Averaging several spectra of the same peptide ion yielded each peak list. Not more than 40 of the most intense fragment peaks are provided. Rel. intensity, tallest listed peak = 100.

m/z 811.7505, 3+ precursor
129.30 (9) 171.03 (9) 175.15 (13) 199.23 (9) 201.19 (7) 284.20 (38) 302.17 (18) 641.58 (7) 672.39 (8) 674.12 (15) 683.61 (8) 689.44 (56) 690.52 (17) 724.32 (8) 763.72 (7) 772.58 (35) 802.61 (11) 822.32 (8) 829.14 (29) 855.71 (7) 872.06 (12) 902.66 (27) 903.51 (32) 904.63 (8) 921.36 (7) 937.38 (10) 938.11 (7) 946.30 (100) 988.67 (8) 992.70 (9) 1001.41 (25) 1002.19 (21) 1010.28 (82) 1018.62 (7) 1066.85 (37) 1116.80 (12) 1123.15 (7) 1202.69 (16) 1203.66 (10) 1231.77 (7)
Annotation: 175.15 y1 +R; 689.44 y6; 802.61 y7 +L; 903.51 y8 +T; 1018.62 y9 +D; 1202.69 y11 +PS; 772.58 y14(2+) +GRQ; 829.14 y15(2+) +I; 902.66 y16(2+) +F; 946.30 y17(2+) +S; 1010.28 y18(2+) +Q; 674.12 y18(3+); 1066.85 y19(2+) +L; 1123.15 y20(2+) +L; 302.17 b3 +TSL; 1231.77 b11; 672.39 y6-NH3; 284.20 b3-H2O; 690.52 y6 iso1; 904.63 y8 iso1; 1203.66 y11 iso1
Proposed sequence: TSLLQSFIGRQPSDTLPSNSER
How sure: 0.99
Other possibilities: none found
PTMs: none
Theoretical neutral mass: 2432.2296 Da
Bond coverage: 13 of 21
Stretches of unproven order: T1-S2, G9-Q11, P12-S13, P17-E21

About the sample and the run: The origin of the sample is Zea mays. Fragmented using HCD. Fragment m/z values are accurate only to about 0.5.